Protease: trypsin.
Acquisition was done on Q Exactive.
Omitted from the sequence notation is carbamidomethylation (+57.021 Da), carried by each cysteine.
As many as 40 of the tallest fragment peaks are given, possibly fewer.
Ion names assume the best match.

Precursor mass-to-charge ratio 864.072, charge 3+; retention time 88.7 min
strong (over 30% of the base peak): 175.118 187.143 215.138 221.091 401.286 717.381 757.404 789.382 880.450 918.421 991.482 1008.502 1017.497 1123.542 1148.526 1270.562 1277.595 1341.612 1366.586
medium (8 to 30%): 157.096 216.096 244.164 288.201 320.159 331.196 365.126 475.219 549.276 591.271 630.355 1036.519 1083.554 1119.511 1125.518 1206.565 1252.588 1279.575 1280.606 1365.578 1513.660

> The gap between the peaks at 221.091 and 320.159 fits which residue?
The separation is 99.068, consistent with valine (V) at residue mass 99.068.

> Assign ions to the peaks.
175.118 is y1 +R | 288.201 is y2 +L | 401.286 is y3 +L | 630.355 is y5 +ND | 717.381 is y6 +S | 880.450 is y7 +Y | 1008.502 is y8 +Q | 1123.542 is y9 +D | 1270.562 is y10 +M[Oxidation] | 1341.612 is y11 +A | 221.091 is b2 +YG | 320.159 is b3 +V | 591.271 is b6 +EAA | 991.482 is y8-NH3 | 1206.565 is y10-CH4SO | 1119.511 is b12-NH3 | 157.096 is int(GV) | 216.096 is int(NT)

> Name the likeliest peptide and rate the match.
YGVEAASTANTALAM[Oxidation]DQYSNDLLR - 99%

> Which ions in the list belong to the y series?
y1, y2, y3, y5, y6, y7, y8, y9, y10 and y11.